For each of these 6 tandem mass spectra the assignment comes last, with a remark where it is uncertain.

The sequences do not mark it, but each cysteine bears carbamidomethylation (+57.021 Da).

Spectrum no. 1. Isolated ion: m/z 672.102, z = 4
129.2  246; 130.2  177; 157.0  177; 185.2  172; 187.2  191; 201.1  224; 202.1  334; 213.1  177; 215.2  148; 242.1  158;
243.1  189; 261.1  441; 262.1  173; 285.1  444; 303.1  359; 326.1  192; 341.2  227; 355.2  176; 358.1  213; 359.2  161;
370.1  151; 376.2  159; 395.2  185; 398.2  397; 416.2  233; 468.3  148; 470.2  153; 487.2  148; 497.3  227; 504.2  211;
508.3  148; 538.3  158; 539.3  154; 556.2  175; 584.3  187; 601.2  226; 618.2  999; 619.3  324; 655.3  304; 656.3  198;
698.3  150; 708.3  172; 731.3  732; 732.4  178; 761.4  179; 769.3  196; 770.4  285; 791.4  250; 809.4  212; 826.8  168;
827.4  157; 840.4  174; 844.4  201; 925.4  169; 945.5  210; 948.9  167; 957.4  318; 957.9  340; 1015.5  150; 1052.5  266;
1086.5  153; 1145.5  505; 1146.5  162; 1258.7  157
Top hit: SNTIVTGVGGFIGSHLAETLLNQDNK
Assignment confidence: 99%
Other possibilities: none
Formula: C116H189N33O40
Monoisotopic mass: 2684.3770 Da
Intensity explained: 54%
Fragment matches: y5 at 618.2; y6 at 731.3; y10 at 1145.5; b3-H2O at 285.1; y2 at 261.1; b4-H2O at 398.2; b3 at 303.1; y18++ at 957.9; b2 at 202.1; y5 iso1 at 619.3; b7-H2O at 655.3; y14++ at 770.4; b4 at 416.2; b5-H2O at 497.3; y5-NH3 at 601.2; y4 at 504.2; y8 at 945.5; y7 at 844.4; y2-H2O at 243.1; y6 iso1 at 732.4; y15++ at 826.8; y3 at 376.2; y11 at 1258.7; y21++ at 1086.5; y12++ at 698.3; b11-H2O at 1015.5; y4-NH3 or a5 at 487.2

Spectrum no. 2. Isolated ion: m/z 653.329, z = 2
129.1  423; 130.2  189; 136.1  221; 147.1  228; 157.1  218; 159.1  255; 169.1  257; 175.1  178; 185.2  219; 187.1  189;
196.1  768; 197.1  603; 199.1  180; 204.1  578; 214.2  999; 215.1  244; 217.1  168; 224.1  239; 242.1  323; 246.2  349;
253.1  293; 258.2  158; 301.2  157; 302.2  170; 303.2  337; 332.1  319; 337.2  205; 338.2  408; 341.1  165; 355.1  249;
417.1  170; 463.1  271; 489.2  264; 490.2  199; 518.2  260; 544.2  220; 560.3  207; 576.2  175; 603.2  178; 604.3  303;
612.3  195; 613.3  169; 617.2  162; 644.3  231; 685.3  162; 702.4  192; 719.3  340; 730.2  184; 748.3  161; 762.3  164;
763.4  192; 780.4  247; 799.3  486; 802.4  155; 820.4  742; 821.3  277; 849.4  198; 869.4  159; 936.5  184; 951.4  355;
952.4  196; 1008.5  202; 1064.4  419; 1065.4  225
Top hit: QILMTDDWVGK
Assignment confidence: 99%
Other possibilities: none
Formula: C58H92N14O18S
Monoisotopic mass: 1304.6435 Da
Intensity explained: 50%
Fragment matches: a2 at 214.2; y7 at 820.4; y2 at 204.1; b7-H2O at 799.3; y1-H2O at 129.1; y9 at 1064.4; b3-NH3 at 338.2; y8 at 951.4; y6 at 719.3; y3 at 303.2; b2 at 242.1; y5 at 604.3; y7 iso1 at 821.3; y4 at 489.2; immonium W at 159.1; b3 at 355.1; b2-H2O at 224.1; p-H2O++ at 644.3; y1 at 147.1; y9 iso1 at 1065.4; b3-H2O at 337.2; y8 iso1 at 952.4; b6 at 702.4; y2-NH3 at 187.1; b6-NH3 at 685.3; y7-H2O at 802.4

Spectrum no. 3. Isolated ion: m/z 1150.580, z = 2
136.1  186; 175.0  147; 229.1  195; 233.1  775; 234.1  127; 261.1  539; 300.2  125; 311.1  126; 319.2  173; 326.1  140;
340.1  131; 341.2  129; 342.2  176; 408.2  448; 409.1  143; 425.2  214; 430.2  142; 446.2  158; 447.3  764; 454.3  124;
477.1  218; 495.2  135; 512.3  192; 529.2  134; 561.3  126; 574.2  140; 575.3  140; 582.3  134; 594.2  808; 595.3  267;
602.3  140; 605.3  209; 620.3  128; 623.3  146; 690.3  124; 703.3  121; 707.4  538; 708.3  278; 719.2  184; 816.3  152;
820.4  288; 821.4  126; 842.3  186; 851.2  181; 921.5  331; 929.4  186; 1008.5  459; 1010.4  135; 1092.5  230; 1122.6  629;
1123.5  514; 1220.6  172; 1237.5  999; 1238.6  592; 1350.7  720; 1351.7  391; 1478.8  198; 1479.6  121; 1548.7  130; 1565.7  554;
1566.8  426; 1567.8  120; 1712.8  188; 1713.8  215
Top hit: LDVPYFSQLDNSTLLFGAGSR
Assignment confidence: 98%
Other possibilities: none
Formula: C104H158N26O33
Monoisotopic mass: 2299.1485 Da
Intensity explained: 65%
Fragment matches: y12 at 1237.5; y6 at 594.2; y5 at 447.3; y13 at 1350.7; y11 at 1122.6; y12 iso1 at 1238.6; y15 at 1565.7; y7 at 707.4; y11 iso1 at 1123.5; y10 at 1008.5; y15 iso1 at 1566.8; y13 iso1 at 1351.7; y9 at 921.5; y8 at 820.4; y7 iso1 at 708.3; y6 iso1 at 595.3; y16 iso1 at 1713.8; b4 at 425.2; y14 at 1478.8; b2 at 229.1; y16 at 1712.8; immonium Y at 136.1; y17-H2O++ at 929.4; y3 at 319.2; y12-NH3 at 1220.6; y1 at 175.0; y5-NH3 at 430.2; y15-NH3 at 1548.7; b3-NH3 at 311.1; y8 iso1 at 821.4; a3 at 300.2; y7-NH3 at 690.3; y14 iso1 at 1479.6

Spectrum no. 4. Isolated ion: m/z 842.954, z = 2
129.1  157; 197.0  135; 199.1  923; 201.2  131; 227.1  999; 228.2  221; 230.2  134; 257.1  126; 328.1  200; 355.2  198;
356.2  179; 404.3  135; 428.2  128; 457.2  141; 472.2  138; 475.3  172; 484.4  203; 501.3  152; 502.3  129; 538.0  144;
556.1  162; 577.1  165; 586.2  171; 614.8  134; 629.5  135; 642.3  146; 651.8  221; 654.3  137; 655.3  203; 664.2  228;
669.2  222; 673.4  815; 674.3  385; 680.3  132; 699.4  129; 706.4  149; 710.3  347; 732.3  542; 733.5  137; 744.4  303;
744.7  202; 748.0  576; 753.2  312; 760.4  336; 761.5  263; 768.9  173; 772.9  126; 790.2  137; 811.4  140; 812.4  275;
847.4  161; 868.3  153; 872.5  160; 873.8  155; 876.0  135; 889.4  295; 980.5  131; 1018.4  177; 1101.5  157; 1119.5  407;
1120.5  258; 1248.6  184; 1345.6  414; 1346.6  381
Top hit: ILLPETEESPTAGTVK
Assignment confidence: 99%
Other possibilities: none
Formula: C74H125N17O27
Monoisotopic mass: 1683.8931 Da
Intensity explained: 42%
Fragment matches: b2 at 227.1; a2 at 199.1; y7 at 673.4; y13 at 1345.6; y11 at 1119.5; y7 iso1 at 674.3; y13 iso1 at 1346.6; y8 at 760.4; y9 at 889.4; y11 iso1 at 1120.5; y7-H2O at 655.3; y12 at 1248.6; y10 at 1018.4; y5 at 475.3; y1-H2O at 129.1; y11-H2O at 1101.5; y4 at 404.3

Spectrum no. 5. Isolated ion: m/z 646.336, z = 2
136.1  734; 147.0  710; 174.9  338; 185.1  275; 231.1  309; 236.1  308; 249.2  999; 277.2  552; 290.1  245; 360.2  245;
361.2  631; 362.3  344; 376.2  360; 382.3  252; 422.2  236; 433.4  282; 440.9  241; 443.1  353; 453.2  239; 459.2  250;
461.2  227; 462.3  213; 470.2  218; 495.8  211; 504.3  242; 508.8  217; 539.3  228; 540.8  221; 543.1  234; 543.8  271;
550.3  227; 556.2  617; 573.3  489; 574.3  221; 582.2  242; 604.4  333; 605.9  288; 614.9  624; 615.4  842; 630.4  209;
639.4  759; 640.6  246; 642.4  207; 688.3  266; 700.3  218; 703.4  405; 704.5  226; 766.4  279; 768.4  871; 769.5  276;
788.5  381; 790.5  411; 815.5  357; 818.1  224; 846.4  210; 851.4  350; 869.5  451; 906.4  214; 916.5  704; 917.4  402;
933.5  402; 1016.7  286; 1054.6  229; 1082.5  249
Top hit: QGAIADYNQAIK
Assignment confidence: 70%
Other possibilities: none
Fragment matches: immonium Y at 136.1; y1 at 147.0; b6 at 556.2; y5 at 573.3; y7 at 851.4; y4 at 459.2; y11++ at 582.2; b6-NH3 at 539.3; y5 iso1 at 574.3

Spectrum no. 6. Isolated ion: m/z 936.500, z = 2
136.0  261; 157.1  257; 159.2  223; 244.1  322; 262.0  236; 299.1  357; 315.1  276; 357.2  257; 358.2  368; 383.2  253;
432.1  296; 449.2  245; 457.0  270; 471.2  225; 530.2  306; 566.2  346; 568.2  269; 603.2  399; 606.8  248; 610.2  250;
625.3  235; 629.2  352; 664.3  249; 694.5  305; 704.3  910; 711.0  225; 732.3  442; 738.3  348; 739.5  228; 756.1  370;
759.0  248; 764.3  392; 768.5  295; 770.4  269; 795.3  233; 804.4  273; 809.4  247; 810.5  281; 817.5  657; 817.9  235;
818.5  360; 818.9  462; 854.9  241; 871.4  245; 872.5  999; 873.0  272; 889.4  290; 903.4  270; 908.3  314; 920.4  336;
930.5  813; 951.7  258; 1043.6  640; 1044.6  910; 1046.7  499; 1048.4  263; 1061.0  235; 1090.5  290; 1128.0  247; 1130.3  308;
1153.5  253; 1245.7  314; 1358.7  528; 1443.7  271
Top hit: LANESNSLLIITHYQR
Assignment confidence: 90%
Other possibilities: none
Formula: C82H134N24O26
Monoisotopic mass: 1870.9901 Da
Intensity explained: 22%
Fragment matches: y5 at 704.3; y7 at 930.5; y6 at 817.5; y8 at 1043.6; y4 at 603.2; b3 at 299.1; b6 at 629.2; immonium Y at 136.0; a2 or y1-H2O at 157.1; y3-NH3 at 449.2

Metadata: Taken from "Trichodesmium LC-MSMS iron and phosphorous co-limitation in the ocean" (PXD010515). This sample is of Trichodesmium erythraeum IMS101 origin. Recorded for this sample: strain: IMS101. Proteins were subjected to digestion with trypsin. Acquired on Orbitrap Fusion. Low-resolution MS/MS; allow 0.5 m/z on fragment masses.